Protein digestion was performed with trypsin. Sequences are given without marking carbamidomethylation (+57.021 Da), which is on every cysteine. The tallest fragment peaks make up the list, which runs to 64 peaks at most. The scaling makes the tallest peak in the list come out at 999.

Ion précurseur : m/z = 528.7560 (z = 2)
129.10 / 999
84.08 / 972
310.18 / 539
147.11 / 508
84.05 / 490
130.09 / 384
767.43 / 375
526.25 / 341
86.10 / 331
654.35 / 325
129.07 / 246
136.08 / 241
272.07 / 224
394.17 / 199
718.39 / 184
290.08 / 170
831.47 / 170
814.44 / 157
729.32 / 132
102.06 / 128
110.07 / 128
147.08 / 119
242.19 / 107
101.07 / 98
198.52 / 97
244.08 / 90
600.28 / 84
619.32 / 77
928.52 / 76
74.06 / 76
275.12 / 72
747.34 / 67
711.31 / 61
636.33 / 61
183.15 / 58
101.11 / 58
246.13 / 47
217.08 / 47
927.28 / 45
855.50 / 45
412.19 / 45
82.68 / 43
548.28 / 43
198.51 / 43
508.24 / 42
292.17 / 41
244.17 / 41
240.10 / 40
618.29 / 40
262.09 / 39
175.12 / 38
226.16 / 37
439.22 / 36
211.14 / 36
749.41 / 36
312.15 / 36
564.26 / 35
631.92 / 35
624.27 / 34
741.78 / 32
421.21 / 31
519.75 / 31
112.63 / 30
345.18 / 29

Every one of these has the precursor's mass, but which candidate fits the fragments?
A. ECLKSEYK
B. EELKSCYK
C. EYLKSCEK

A; ECLKSEYK. Matched fragment ions of the b and y series: 9 for A, 3 for B and 1 for C.

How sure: secure
Peak assignments: imm(E-H2O) = 84.05 | imm(K-NH3) = 84.08 | imm(L/I) = 86.10 | imm(K) = 101.11 | a1 = 102.06 | y1-H2O = 129.10 | y1-NH3 = 130.09 | imm(Y) = 136.08 | y1 = 147.11 | internal SE = 217.08 | internal LK = 242.19 | a2 = 262.09 | b2-H2O = 272.07 | b2 = 290.08 | y2-H2O = 292.17 | y2 = 310.18 | internal KSE = 345.18 | y3-H2O = 421.21 | y3 = 439.22 | y4-H2O = 508.24 | precursor-H2O^2 = 519.75 | y4 = 526.25 | b5-H2O = 600.28 | b5 = 618.29 | y5-H2O = 636.33 | y5 = 654.35 | b6-H2O = 729.32 | b6 = 747.34 | y6 = 767.43